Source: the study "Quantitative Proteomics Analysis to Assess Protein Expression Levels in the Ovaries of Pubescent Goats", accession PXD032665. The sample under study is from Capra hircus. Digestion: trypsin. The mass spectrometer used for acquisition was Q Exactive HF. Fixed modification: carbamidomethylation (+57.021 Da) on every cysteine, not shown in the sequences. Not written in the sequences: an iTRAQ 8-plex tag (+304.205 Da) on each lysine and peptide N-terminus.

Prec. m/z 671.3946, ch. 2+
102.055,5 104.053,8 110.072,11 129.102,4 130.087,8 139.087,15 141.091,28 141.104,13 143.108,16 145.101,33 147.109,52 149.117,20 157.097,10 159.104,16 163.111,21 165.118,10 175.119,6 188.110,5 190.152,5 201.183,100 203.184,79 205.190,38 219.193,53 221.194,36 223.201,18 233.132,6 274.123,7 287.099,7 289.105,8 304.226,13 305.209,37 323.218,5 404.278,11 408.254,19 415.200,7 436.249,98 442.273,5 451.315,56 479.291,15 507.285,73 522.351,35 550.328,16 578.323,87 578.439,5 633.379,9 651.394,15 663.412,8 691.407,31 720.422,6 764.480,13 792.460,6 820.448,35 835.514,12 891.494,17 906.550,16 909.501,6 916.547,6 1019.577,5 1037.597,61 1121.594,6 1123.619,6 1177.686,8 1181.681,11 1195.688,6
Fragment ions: 451.315 y1 | 522.351 y2 | 651.394 y3 | 764.480 y4 | 835.514 y5 | 906.550 y6 | 436.249 b1 | 507.285 b2 | 578.323 b3 | 691.407 b4 | 820.448 b5 | 633.379 y3-H2O | 408.254 a1 | 479.291 a2 | 550.328 a3 | 663.412 a4 | 102.055 imm. E | 104.053 imm. M | 305.209 whole tag
Best hit: MAALEAK (prob. 90%)
PTMs: only the fixed ones; Elemental formula: C45[13C]14H104N14[15N]2O16S; Bonds covered: 6 of 6; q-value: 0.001; Observed mass: 1340.775 Da; Stretches of unproven order: none